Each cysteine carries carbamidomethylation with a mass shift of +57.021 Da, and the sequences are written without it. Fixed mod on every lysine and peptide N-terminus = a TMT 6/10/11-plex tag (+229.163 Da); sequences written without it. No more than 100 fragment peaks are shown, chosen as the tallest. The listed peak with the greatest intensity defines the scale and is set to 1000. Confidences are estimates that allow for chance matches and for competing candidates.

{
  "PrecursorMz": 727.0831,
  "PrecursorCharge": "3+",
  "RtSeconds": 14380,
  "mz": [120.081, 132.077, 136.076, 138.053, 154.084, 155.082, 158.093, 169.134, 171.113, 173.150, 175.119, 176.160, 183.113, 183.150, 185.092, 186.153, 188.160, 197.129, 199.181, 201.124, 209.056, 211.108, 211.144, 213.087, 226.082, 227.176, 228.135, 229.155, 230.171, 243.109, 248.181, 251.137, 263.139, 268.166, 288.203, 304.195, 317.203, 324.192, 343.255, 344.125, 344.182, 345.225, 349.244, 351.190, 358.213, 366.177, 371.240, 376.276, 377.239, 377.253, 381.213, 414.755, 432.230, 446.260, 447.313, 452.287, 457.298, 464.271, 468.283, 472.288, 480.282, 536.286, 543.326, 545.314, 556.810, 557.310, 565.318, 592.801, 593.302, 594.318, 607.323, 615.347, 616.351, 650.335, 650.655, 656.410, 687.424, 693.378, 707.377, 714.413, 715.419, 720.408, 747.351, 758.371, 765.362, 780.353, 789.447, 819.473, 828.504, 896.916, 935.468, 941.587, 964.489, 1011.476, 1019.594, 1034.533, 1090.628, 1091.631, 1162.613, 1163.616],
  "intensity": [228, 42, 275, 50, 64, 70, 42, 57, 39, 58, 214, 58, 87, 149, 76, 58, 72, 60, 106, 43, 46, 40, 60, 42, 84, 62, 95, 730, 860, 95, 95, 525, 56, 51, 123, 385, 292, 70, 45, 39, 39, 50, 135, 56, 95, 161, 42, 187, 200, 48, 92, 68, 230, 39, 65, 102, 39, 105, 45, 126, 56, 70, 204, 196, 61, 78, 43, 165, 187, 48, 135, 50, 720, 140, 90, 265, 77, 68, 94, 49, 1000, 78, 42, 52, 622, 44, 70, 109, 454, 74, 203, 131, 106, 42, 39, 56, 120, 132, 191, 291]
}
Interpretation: SDIAVLLINQYIATM(+15.99)IR
Reliability: firm
Next best: -
Elemental formula: C95[13C]4H168N23[15N]O28S; Monoisotopic mass: 2178.2285 Da; Explained intensity: 40%; Bond coverage: 12 of 16; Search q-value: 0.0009; Order not fixed by the main ion series: I8-Y11, T14-M15
Annotated peaks: 136.076: Y immonium; 158.093: y(1)-NH3; 175.119: y(1); 230.171: intact tag; 288.203: y(2); 317.203: b(1); 371.240: y(3)-CH4SO; 432.230: b(2); 472.288: y(4)-CH4SO; 536.286: y(4); 543.326: y(5)-CH4SO; 545.314: b(3); 607.323: y(5); 616.351: b(4); 656.410: y(6)-CH4SO; 687.424: a(5); 715.419: b(5); 720.408: y(6); 819.473: y(7)-CH4SO; 828.504: b(6); 941.587: b(7)

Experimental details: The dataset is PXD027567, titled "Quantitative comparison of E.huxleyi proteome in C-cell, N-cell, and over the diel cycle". This sample is of Emiliania huxleyi origin. The protein sample was treated with trypsin for digestion. For these measurements the instrument was Q Exactive HF and fragmentation was done by HCD.